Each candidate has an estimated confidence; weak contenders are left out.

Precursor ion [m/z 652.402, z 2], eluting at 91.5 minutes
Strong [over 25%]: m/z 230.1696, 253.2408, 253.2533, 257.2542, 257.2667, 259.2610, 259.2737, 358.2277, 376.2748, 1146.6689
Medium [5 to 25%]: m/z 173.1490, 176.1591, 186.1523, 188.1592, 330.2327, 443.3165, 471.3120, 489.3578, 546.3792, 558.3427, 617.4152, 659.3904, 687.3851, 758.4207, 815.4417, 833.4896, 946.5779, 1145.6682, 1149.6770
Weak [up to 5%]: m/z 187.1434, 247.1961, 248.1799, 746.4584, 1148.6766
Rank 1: (+229.16)-QISEAGLK(+229.16)
Certainty: 99%
Not ruled out: nothing close
Modified residues: a TMT 6/10/11-plex tag on the N-terminus and a TMT 6/10/11-plex tag on K8; Matched intensity: 36%; Measured neutral mass: 1302.789 Da; Order taken from the database: none
Assigned peaks: 230.1696: tag ion | 330.2327: a1 | 358.2277: b1 | 376.2748: y1 | 443.3165: a2 | 471.3120: b2 | 489.3578: y2 | 546.3792: y3 | 558.3427: b3 | 617.4152: y4 | 659.3904: a4 | 687.3851: b4 | 746.4584: y5 | 758.4207: b5 | 815.4417: b6 | 833.4896: y6 | 946.5779: y7

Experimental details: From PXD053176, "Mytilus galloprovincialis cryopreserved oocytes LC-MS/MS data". The sample was obtained from Mytilus galloprovincialis. The sample: material: oocytes; multiplexed conditions: seawater control, DMSO 1.5 M, ethylene glycol 1.5 M, each cryoprotectant with flash freezing or monitored slow freezing; fraction: 5. The enzyme used for digestion was trypsin. The spectra were recorded on LTQ Orbitrap Elite.